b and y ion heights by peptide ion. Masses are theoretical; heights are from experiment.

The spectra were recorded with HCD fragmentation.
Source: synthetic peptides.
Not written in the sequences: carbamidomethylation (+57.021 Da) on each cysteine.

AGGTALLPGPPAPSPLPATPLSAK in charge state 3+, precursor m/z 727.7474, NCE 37
129.066 5 b2
147.113 31 y1
186.087 6 b3
218.150 4 y2
287.135 17 b4
305.182 22 y3
358.172 13 b5
392.732 24 y8++
418.266 4 y4
471.256 25 b6
515.319 68 y5
584.340 8 b7
589.843 5 y12++
616.366 25 y6
687.404 13 y7
722.414 24 y15++
738.414 7 b9
784.456 100 y8
799.451 6 y17++
897.540 7 y9
994.593 19 y10
1003.557 8 b12
1081.625 6 y11
1178.678 18 y12
1346.768 4 y14

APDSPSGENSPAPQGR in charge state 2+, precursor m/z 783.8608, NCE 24
169.097 14 b2
232.140 23 y2
284.124 25 b3
371.156 74 b4
457.252 84 y4
555.241 15 b6
598.786 83 y12++
612.262 11 b7
625.342 53 y6
642.302 53 y13++
699.816 15 y14++
712.374 34 y7
741.305 15 b8
748.342 100 y15++
826.417 35 y8
855.348 14 b9
942.380 27 b10
955.459 9 y9
1012.481 25 y10
1099.513 16 y11
1110.470 45 b12
1196.565 81 y12
1283.597 15 y13
1335.581 7 b14
1398.624 20 y14

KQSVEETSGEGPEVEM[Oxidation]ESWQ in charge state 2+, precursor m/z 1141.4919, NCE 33
147.076 96 y1
257.161 15 b2
333.156 100 y2
344.193 10 b3
420.188 19 y3
443.261 26 b4
538.249 4 b10++
549.230 8 y4
566.759 2 b11++
572.304 23 b5
679.807 13 b13++
696.266 12 y5
701.346 29 b6
729.341 10 b14++
793.863 8 b15++
802.394 30 b7
825.308 7 y6
867.380 3 b16++
889.426 19 b8
924.377 2 y7
931.902 3 b17++
946.448 11 b9
975.418 2 b18++
1075.490 49 b10
1132.512 25 b11
1150.472 5 y9
1207.494 7 y10
1358.607 13 b13
1457.675 8 b14

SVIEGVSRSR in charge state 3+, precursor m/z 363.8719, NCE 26
175.119 10 y1
187.108 7 b2
262.151 1 y2
331.191 12 y6++
395.712 19 y7++
452.254 100 y8++
458.248 2 b9++
501.788 3 y9++
505.284 1 y4
661.374 2 y6
790.417 1 y7

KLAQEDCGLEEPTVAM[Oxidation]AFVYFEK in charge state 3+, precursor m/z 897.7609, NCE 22
147.113 6 y1
276.155 5 y2
313.223 1 b3
423.224 9 y3
441.282 1 b4
508.247 5 b9++
525.752 4 y8++
561.270 6 y9++
570.325 2 b5
572.769 9 b10++
586.287 20 y4
610.805 2 y10++
637.290 32 b11++
685.352 13 b6
685.356 13 y5
685.816 6 b12++
709.855 100 y12++
736.340 13 b13++
774.376 8 y13++
785.875 13 b14++
821.393 15 b15++
832.424 13 y6
838.897 2 y14++
845.382 5 b7
894.911 13 b16++
902.404 4 b8
903.461 16 y7
930.429 11 b17++
1003.964 9 b18++
1003.966 9 y17++
1015.488 15 b9
1050.496 20 y8
1053.498 11 b19++
1121.534 48 y9
1135.029 8 b20++
1144.530 20 b10
1208.564 2 b21++
1220.602 11 y10
1273.573 57 b11
1321.650 5 y11
1418.702 29 y12
1471.673 2 b13

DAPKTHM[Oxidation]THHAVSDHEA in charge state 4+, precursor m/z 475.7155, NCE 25
187.071 12 b2
219.098 2 y2
279.611 1 y5++
325.666 2 b6++
356.156 2 y3
364.664 1 y7++
391.514 6 b10+++
399.184 1 b7++
415.193 9 b11+++
417.512 1 y11+++
433.194 9 y8++
448.216 2 b12+++
449.708 1 b8++
463.198 1 y12+++
477.226 1 b13+++
496.881 1 y13+++
501.723 1 y9++
515.569 2 b14+++
518.237 6 b9++
539.579 4 y14+++
552.247 5 y10++
558.215 7 y5
561.255 6 b15+++
571.930 100 y15+++
586.767 4 b10++
595.609 2 y16+++
604.269 1 b16+++
622.285 2 b11++
625.765 3 y11++
650.326 1 b6
657.284 7 y6
694.294 1 y12++
715.336 1 b13++
728.321 4 y7
744.818 4 y13++
772.849 4 b14++
808.865 1 y14++
865.380 1 y8
1035.468 1 b9

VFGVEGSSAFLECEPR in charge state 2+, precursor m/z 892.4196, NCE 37
175.119 23 y1
247.144 69 b2
272.172 99 y2
304.166 100 b3
401.214 7 y3
403.234 4 b4
561.245 41 y4
690.288 28 y5
803.372 36 y6
950.440 42 y7
1021.477 28 y8
1108.509 39 y9
1195.541 21 y10
1252.563 88 y11
1381.605 65 y12
1480.674 5 y13
1537.695 24 y14

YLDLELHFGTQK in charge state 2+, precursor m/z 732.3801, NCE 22
147.113 16 y1
275.171 7 y2
277.155 33 b2
376.219 10 y3
392.182 62 b3
433.241 29 y4
505.266 15 b4
536.793 31 y9++
580.309 49 y5
594.306 100 y10++
634.308 34 b5
650.848 39 y11++
659.327 3 b11++
717.368 76 y6
747.392 21 b6
830.452 65 y7
884.451 32 b7
959.495 59 y8
1031.520 21 b8
1072.579 26 y9
1088.541 8 b9
1187.605 89 y10
1189.589 11 b10
1317.647 18 b11